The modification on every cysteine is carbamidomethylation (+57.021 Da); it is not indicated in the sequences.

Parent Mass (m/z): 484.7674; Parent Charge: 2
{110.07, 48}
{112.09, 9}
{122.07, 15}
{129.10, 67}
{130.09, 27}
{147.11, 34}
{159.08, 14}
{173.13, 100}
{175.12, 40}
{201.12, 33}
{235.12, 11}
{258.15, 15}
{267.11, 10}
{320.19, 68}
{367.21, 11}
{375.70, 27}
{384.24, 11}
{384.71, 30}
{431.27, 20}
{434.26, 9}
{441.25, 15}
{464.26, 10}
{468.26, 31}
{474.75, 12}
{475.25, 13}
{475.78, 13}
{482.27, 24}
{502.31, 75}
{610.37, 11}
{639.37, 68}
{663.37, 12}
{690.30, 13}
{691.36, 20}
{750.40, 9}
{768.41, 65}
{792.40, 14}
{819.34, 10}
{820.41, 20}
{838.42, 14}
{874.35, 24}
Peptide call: SLEHAQKR 0.99
Formula: C40H69N15O13
Share of listed intensity explained: 58%
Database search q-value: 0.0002
Measured neutral mass: 967.520 Da
Termini: one end was not made by the enzyme
Annotation: 175.12 y1+, 431.27 y3+, 502.31 y4+, 639.37 y5+, 320.19 y5++, 768.41 y6+, 384.71 y6++, 441.25 y7++, 201.12 b2+, 750.40 y6-H2O+, 375.70 y6-H2O++, 173.13 a2+, 267.11 int EH, 110.07 H immonium, 112.09 R-NH3 immonium

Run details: Proteins were cut into peptides with trypsin. Recorded with HCD fragmentation (instrument: Orbitrap Exploris 480).